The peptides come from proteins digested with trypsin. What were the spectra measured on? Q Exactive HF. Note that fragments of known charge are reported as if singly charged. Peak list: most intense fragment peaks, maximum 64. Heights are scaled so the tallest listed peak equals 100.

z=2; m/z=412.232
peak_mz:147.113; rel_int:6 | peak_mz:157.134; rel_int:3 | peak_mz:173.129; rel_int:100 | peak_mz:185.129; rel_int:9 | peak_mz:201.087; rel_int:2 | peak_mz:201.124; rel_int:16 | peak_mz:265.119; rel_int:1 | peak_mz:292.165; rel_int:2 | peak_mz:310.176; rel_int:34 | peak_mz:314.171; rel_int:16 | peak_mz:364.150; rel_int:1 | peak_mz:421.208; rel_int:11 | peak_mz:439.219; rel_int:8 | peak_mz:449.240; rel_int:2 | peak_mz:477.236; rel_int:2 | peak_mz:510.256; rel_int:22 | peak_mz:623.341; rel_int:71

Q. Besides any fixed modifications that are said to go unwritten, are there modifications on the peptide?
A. No modification to report.

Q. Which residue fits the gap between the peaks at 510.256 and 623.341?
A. The difference is 113.085, which corresponds to leucine or isoleucine (L/I), residue mass 113.084.

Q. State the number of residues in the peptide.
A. Number of residues: 7.

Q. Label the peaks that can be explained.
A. y1 147.11 | y2 310.18 | y3 439.22 | y4 510.26 | y5 623.34 | b2 201.12 | y2-H2O 292.17 | y3-H2O 421.21 | a2 173.13 | int(LA-CO) 157.13 | int(LA) 185.13 | int(AE) 201.09 | int(LAE) 314.17 | int(AEY) 364.15 | int(LAEY) 477.24

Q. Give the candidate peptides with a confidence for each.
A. SILAEYK
Reliability: 99%
Runners-up: none found

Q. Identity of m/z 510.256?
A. The ion at m/z 510.256 is y4, corresponding to the last 4 residues (AEYK), charge 1+.

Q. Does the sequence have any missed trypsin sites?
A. No missed cleavages.

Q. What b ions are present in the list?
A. b2.

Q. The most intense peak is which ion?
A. m/z 173.129 corresponds to a2, i.e. the first 2 residues (SI), charge 1+, minus CO.